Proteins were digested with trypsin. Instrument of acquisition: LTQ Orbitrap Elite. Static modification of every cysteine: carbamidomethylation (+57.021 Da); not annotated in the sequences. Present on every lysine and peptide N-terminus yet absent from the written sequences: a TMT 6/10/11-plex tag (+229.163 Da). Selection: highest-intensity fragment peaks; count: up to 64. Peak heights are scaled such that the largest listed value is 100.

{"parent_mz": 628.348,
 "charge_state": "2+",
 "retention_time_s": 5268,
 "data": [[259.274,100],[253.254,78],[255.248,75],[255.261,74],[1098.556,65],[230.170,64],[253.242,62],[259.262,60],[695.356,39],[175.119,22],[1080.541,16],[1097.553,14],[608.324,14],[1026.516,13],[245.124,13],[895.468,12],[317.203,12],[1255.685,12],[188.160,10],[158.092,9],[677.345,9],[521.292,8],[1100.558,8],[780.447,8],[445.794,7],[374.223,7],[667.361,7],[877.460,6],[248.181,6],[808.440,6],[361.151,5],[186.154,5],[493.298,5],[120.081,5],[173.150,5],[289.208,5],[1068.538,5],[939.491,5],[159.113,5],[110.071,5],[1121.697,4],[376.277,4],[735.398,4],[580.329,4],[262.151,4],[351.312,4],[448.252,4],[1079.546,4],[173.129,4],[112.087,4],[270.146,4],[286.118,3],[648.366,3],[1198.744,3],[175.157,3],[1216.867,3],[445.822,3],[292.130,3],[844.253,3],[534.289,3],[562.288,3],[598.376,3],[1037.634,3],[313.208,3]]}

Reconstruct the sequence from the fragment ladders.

Precursor m/z 628.348 at 2+ works out to 1254.681 Da neutral mass.

y series, read from the C-terminus, beginning at water plus a proton (19.018):
y1 175.119: +156.101 = R
y2 262.151: +87.032 = S
y4 448.252: +186.101 = perhaps S + V (order unknown)
y6 648.366: +200.114 = perhaps L/I + S, or T + V (order unknown)
y7 735.398: +87.032 = S
y9 939.491: +204.093 = perhaps F + G (order unknown)
Step from the final y ion to the whole peptide (MH+): 316.20 = S with the terminal +229.16

b-ion ladder, read starting at the N-terminus, from a single proton (1.007):
b1 317.203: +316.196 = S with the terminal +229.16
b2 374.223: +57.020 = G
b3 521.292: +147.069 = F
b4 608.324: +87.032 = S
b5 695.356: +87.032 = S
b6 808.440: +113.084 = L/I
b7 895.468: +87.028 = S
From the last b ion up to MH+ less water: 342.21 = an unresolved gap

b 895.468 plus y 262.151 differs from the neutral mass plus two protons by 99.08 = V

The peptide in the match is SGFSSISVSR, at 1254.677 Da by calculation. Caveat: nothing in these steps tells L from I.

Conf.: 99%
Peak annotations: 230.170 is whole tag, 695.356 is b5+, 175.119 is y1+, 608.324 is b4+, 245.124 is y2-NH3+, 895.468 is b7+, 317.203 is b1+, 1255.685 is p+, 158.092 is y1-NH3+, 677.345 is b5-H2O+, 521.292 is b3+, 780.447 is a6+, 374.223 is b2+, 667.361 is a5+, 877.460 is b7-H2O+, 808.440 is b6+, 493.298 is a3+, 120.081 is immonium F, 289.208 is a1+, 939.491 is y9+, 735.398 is y7+, 580.329 is a4+, 262.151 is y2+, 448.252 is y4+, 112.087 is immonium R-NH3, 648.366 is y6+